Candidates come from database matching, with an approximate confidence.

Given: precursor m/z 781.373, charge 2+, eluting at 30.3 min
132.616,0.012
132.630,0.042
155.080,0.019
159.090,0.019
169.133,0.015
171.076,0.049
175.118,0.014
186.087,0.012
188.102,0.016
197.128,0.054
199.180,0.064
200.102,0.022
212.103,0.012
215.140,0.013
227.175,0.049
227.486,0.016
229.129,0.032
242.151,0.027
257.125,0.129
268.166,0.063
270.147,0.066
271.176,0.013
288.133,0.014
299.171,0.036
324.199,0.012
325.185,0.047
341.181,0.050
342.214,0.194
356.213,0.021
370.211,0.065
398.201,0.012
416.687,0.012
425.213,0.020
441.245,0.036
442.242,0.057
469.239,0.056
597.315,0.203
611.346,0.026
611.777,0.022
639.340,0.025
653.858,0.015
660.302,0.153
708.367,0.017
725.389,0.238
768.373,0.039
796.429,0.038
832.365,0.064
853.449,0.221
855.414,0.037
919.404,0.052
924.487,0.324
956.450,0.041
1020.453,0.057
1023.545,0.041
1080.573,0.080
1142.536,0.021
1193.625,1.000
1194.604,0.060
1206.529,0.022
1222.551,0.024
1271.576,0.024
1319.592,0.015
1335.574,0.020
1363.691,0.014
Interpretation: LIEWTSPQNM[Oxidation]GNR (90%)
Mods: oxidation on M10
Formula: C66H104N20O22S
Monoisotopic mass: 1560.7355 Da
Share of listed intensity explained: 12%
Bond coverage: 6 of 12
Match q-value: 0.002
Neutral mass: 1560.731 Da
Residues whose order the peaks leave open: P7-N12
Identified fragments: 175.118 y1+, 832.365 y7+, 416.687 y7++, 919.404 y8+, 1020.453 y9+, 1206.529 y10+, 1335.574 y11+, 227.175 b2+, 356.213 b3+, 768.373 y7-CH4SO+, 956.450 y9-CH4SO+, 1142.536 y10-CH4SO+, 1271.576 y11-CH4SO+, 199.180 a2+, 159.090 imm. W

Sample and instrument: The sample was taken from Bos taurus. Recorded for this sample: strain: Holstein; material: rumen epithelium. The proteins were cleaved with trypsin. Measured on Q Exactive HF (HCD).